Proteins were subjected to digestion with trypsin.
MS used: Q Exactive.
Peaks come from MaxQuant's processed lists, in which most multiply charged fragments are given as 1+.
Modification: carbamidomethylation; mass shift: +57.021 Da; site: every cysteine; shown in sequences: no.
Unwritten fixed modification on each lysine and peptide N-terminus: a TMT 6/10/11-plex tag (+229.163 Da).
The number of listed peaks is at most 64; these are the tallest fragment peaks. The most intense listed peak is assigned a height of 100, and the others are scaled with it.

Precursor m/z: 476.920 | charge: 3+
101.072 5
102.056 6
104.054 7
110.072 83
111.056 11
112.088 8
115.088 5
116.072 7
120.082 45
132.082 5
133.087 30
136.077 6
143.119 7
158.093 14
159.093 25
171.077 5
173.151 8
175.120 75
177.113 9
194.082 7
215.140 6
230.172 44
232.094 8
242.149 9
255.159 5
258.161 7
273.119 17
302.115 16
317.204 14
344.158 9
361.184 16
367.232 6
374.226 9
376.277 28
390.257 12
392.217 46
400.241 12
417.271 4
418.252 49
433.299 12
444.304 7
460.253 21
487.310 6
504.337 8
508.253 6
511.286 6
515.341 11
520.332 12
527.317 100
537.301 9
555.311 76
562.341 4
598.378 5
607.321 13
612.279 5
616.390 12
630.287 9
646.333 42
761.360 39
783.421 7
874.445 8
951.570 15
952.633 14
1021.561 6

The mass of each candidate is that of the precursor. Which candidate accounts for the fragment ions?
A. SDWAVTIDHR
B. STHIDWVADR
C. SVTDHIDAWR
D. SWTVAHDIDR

Candidate B, STHIDWVADR. How many b and y ions does each candidate match? 2 for A, 11 for B, 2 for C and 2 for D.

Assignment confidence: 0.99
Peak labels: 527.317 = a3; 110.072 = immonium H; 555.311 = b3; 175.120 = y1; 418.252 = b2; 392.217 = b5 2+; 230.172 = cleaved tag; 646.333 = y5; 761.360 = y6; 159.093 = immonium W; 460.253 = y4; 273.119 = y2-NH3; 302.115 = internal DW; 361.184 = y3; 317.204 = b1; 158.093 = y1-NH3; 390.257 = a2; 400.241 = b2-H2O; 344.158 = y3-NH3; 537.301 = b3-H2O; 112.088 = immonium R-NH3; 874.445 = y7; 783.421 = b5